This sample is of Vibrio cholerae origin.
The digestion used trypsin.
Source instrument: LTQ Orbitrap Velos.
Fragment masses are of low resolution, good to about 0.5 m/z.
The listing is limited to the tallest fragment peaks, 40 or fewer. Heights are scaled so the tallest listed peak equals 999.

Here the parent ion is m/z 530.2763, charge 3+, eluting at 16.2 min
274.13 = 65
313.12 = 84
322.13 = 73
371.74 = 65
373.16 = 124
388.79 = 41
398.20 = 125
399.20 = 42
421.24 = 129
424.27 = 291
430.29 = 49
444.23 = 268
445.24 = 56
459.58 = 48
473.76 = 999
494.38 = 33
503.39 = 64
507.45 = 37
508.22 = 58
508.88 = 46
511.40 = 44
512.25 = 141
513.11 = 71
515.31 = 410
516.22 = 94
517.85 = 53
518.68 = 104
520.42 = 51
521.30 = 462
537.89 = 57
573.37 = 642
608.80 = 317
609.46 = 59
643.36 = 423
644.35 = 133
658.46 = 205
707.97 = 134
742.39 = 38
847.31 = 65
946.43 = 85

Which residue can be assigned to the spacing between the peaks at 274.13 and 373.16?
Taking the difference yields 99.03, in agreement with valine (V), residue mass 99.07.

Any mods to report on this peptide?
No modifications to list.

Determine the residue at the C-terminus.
Arginine (R)

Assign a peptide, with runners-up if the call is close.
1) VHHDASEAVQAAVVR	0.99

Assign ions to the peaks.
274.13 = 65 y2
313.12 = 84 n/a
322.13 = 73 y6^2
371.74 = 65 y7^2
373.16 = 124 y3
388.79 = 41 b7^2
398.20 = 125 n/a
399.20 = 42 n/a
421.24 = 129 n/a
424.27 = 291 b8^2
430.29 = 49 n/a
444.23 = 268 y4
445.24 = 56 y4 isotope
459.58 = 48 n/a
473.76 = 999 b9^2
494.38 = 33 n/a
503.39 = 64 n/a
507.45 = 37 n/a
508.22 = 58 n/a
508.88 = 46 n/a
511.40 = 44 n/a
512.25 = 141 n/a
513.11 = 71 n/a
515.31 = 410 y5
516.22 = 94 y5 isotope
517.85 = 53 n/a
518.68 = 104 n/a
520.42 = 51 n/a
521.30 = 462 n/a
537.89 = 57 b10^2
573.37 = 642 b11^2
608.80 = 317 b12^2 or y12^2
609.46 = 59 n/a
643.36 = 423 y6
644.35 = 133 y6 isotope
658.46 = 205 b13^2
707.97 = 134 b14^2
742.39 = 38 y7
847.31 = 65 b8
946.43 = 85 b9

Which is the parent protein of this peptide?
DNA-binding protein inhibitor Id-2-like protein (ERS013165_01462, A0A0E3W7S2), residues 45 to 59 (shared; other genes: 1).

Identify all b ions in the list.
b7, b8, b9, b10, b11, b13 and b14.

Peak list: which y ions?
y2, y3, y4, y5, y6 and y7.

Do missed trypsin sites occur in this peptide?
No site was missed.